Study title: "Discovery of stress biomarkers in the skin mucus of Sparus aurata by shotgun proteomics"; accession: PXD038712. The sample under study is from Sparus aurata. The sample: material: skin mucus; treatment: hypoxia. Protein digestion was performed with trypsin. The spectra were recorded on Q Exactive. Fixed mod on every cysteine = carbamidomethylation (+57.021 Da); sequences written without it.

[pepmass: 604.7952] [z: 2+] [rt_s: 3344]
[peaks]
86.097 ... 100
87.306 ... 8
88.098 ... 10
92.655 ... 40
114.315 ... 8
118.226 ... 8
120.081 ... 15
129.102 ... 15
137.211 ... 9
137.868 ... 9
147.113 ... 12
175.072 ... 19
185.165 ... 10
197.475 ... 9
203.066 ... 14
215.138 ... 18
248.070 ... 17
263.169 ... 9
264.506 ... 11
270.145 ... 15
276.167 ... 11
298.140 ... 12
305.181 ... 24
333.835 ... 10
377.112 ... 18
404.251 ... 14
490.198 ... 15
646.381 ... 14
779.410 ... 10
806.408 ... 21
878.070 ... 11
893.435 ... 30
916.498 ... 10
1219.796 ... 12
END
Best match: DSLSCEIVSAK 0.99
Modifications: only the fixed ones
Molecular formula: C49H85N13O20S
Theoretical neutral mass: 1207.5755 Da
Intensity explained: 57%
Source protein: Adenylyl cyclase-associated protein (CAP1, A0A671U7N5)
Protein's organism: Sparus aurata
Measured neutral mass: 1207.576 Da
Fragment assignments:
mz,ion
86.097,immonium L/I
893.435,y_8
305.181,y_3
806.408,y_7
175.072,a_2
377.112,internal SCE
248.070,internal SC
129.102,y_1-18
490.198,internal LSCE
646.381,y_6
203.066,b_2
404.251,y_4
147.113,y_1
298.140,b_3-18